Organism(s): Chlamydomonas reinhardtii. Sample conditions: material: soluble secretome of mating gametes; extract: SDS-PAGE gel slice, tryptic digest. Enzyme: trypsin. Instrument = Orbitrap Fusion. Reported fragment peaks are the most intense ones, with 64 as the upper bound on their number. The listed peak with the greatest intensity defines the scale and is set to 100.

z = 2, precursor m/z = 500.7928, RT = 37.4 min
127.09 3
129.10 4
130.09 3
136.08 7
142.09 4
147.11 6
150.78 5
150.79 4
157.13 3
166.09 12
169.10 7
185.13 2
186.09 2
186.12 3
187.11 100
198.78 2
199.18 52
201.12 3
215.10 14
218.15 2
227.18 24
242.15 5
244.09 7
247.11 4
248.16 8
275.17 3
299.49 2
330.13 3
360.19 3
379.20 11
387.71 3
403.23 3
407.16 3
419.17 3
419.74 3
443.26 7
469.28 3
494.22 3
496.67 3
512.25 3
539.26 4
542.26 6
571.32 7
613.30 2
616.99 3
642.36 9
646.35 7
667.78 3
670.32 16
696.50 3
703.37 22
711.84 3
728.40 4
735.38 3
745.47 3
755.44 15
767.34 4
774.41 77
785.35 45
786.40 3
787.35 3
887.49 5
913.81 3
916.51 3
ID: LLAGGSVNAAK
Probability correct: 99%
Runners-up: -
Theoretical neutral mass: 999.5713 Da
Cleavages seen: 7 of 10
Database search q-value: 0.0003
From protein: protein disulfide-isomerase (CHLRE_01g033550v5, A8HQT1)
Location: 224-234
Precursor neutral mass: 999.571 Da
Peak assignments: y1-H2O (129.10), y1-NH3 (130.09), y1 (147.11), int AGG (186.09), a2 (199.18), y2-NH3 (201.12), y2 (218.15), b2 (227.18), int LAG (242.15), y9 2+ (387.71), y4 (403.23), y6-H2O (571.32), y7 (646.35), y8 (703.37), y9 (774.41), y10 (887.49)